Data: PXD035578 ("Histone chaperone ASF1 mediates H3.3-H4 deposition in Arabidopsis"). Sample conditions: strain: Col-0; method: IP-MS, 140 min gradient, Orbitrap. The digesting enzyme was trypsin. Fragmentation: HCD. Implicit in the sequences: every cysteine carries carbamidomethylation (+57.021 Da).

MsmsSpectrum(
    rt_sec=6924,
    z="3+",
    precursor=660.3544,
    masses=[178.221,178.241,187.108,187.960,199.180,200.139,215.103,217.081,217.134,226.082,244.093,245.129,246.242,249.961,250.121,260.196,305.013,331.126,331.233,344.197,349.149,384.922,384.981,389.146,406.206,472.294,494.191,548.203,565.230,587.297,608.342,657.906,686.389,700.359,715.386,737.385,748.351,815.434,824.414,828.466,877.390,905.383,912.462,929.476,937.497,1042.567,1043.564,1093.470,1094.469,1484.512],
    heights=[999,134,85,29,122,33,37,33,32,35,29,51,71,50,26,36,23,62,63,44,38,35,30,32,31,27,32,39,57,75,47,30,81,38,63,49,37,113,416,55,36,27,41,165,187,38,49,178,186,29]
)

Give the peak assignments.
260.20 (y2 +LK), 331.23 (y3 +A), 608.34 (y5 +NY), 737.39 (y6 +E), 824.41 (y7 +S), 937.50 (y8 +I), 215.10 (b2 +DV), 686.39 (b6), 815.43 (b7 +E), 929.48 (b8 +N), 1042.57 (b9 +L), 912.46 (b8-NH3), 187.11 (a2), 331.13 (internal SEN), 344.20 (internal PFV), 349.15 (internal NYA), 472.29 (internal VKPF), 494.19 (internal SENY), 1043.56 (b9 isotope)

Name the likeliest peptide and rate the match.
DVKPFVENLISENYALK, confident

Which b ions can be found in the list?
b2, b6, b7, b8 and b9.

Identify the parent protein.
DEAD-box ATP-dependent RNA helicase 27 (RH27, Q9SB89), residues 535 to 551; number of other genes with the same peptide: 4.

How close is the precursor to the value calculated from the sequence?
From the calculated m/z, 660.3543, an error of +0.1 ppm follows.